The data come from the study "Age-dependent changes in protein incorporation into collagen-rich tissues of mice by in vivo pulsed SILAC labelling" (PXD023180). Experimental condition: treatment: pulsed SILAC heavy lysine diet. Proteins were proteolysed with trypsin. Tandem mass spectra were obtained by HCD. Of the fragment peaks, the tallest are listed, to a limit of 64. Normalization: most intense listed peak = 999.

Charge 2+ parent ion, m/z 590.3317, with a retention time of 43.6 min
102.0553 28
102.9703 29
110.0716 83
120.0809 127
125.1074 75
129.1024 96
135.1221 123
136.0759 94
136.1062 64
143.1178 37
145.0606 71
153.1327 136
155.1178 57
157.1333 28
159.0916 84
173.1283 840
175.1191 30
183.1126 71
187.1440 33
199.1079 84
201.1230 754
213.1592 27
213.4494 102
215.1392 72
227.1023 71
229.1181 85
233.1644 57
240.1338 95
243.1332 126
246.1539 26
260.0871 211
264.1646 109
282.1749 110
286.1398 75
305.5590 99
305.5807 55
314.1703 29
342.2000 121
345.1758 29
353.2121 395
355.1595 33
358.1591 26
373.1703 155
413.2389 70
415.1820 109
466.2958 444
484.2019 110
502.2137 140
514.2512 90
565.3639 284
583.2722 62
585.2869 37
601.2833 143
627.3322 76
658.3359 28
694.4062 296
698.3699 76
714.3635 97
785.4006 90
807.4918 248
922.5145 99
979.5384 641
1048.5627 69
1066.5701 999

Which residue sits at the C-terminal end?
K (lysine).

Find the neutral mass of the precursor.
Multiplying (m/z − 1.00728) by 2 gives a neutral mass of 1178.649 Da.

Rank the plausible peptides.
1. ISGDLEVLAEK(+6.02)	99%

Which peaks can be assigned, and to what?
y1 = 153.13 | y2 = 282.17 | y3 = 353.21 | y4 = 466.30 | y5 = 565.36 | y6 = 694.41 | y7 = 807.49 | y8 = 922.51 | y9 = 979.54 | y10 = 1066.57 | b2 = 201.12 | b4 = 373.17 | b7 = 714.36 | y1-H2O = 135.12 | y1-NH3 = 136.11 | y2-H2O = 264.16 | y10-H2O = 1048.56 | b2-H2O = 183.11 | b3-H2O = 240.13 | b4-H2O = 355.16 | a2 = 173.13 | a4 = 345.18 | internal SG = 145.06 | internal VL = 213.16 | internal LE-CO = 215.14 | internal DL = 229.12 | internal LE = 243.13 | internal SGD = 260.09 | internal GDL = 286.14 | internal LAE = 314.17 | internal LEV = 342.20 | internal DLE = 358.16 | internal EVLA = 413.24 | internal GDLE = 415.18 | E immonium = 102.06

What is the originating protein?
Acidic leucine-rich nuclear phosphoprotein 32 family member A (Anp32a, O35381), residues 76 to 86 (shared; other genes: 1).

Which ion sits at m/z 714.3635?
m/z 714.3635 corresponds to b7, i.e. the first 7 residues (ISGDLEV), charge 1+.

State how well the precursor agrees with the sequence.
m/z (calc) = 590.3318; error = -0.1 ppm.

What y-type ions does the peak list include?
y1, y2, y3, y4, y5, y6, y7, y8, y9 and y10.